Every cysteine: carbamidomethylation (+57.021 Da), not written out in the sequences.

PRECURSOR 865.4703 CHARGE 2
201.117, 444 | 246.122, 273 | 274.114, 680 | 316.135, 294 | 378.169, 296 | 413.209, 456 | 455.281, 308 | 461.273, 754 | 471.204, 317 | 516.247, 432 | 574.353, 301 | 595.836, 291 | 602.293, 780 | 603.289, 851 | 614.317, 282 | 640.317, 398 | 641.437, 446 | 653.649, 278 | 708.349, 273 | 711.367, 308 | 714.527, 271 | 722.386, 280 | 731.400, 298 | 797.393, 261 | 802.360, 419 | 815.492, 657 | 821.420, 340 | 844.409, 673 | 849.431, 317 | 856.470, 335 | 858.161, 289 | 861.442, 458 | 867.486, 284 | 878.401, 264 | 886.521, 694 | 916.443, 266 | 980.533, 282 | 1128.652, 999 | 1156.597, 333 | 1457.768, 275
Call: CISQLELAQLIGTGVK 90%
PTMs: only the fixed ones; Molecular formula: C75H132N20O24S; Explained intensity: 37%; Bonds covered: 5 of 15; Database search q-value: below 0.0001; Measured neutral mass: 1728.926 Da
Peak annotations:
y11: 1128.652
b5: 602.293
y5: 461.273
y9: 886.521
b7: 844.409
y8: 815.492
parent-H2O++: 856.470
b10: 1156.597
b4-H2O: 471.204
y6: 574.353
a2: 246.122

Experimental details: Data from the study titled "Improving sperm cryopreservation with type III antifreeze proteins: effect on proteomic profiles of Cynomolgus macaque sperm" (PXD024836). Experimental condition: organism: Macaca fascicularis; material: sperm. The proteins were cleaved with trypsin. Instrument = timsTOF Pro.